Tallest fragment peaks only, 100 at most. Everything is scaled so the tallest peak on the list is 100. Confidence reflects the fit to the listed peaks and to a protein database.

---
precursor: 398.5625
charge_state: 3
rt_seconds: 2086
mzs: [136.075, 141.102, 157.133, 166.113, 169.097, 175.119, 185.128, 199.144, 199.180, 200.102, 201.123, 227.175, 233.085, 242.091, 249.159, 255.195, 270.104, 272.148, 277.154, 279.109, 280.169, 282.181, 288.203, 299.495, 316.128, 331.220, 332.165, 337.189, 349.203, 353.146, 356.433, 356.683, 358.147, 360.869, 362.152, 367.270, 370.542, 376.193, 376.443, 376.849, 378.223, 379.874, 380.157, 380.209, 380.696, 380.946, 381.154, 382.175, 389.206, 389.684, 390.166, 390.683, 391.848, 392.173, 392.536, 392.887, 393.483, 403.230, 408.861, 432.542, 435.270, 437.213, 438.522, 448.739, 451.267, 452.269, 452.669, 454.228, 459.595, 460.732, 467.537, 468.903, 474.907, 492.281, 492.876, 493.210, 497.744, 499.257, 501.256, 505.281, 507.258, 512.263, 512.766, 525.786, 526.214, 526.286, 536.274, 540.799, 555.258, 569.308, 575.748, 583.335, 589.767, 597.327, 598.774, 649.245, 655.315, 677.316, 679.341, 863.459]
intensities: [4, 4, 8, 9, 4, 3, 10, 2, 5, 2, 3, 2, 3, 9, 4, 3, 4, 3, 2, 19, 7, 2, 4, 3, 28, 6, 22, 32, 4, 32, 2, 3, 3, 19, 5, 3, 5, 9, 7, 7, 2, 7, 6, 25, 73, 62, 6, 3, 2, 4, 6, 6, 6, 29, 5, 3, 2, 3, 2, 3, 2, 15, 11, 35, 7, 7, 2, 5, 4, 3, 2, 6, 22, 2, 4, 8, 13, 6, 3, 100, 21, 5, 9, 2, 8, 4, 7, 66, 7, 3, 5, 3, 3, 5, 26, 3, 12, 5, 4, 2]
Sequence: IALHAELDRR [99%]
Calculated mass: 1192.6677 Da
Backbone bonds with an ion: 7 of 9
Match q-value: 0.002
Taxon: Mus musculus
Precursor neutral mass: 1192.666 Da
Specificity: one end was not made by the enzyme
Interpreted peaks: 157.133 = a2 | 166.113 = y2²⁺ | 175.119 = y1 | 185.128 = b2 | 280.169 = y4²⁺ | 299.495 = y7³⁺ | 331.220 = y2 | 337.189 = y8³⁺ | 360.869 = y9³⁺ | 380.209 = y6²⁺ | 392.887 = precursor-NH3³⁺ | 435.270 = b4 | 448.739 = y7²⁺ | 505.281 = y8²⁺ | 540.799 = y9²⁺ | 863.459 = b8

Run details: In terms of species, the sample is from Mus musculus. Conditions of this sample: strain: mouse embryonic stem cells; material: nuclear extract; treatment: DSSO cross-linking; extract: anti-ARID1A immunoprecipitation, high-pH reversed-phase fractionated. Digest: trypsin. The spectra come from Orbitrap Fusion Lumos, and fragmentation was by CID.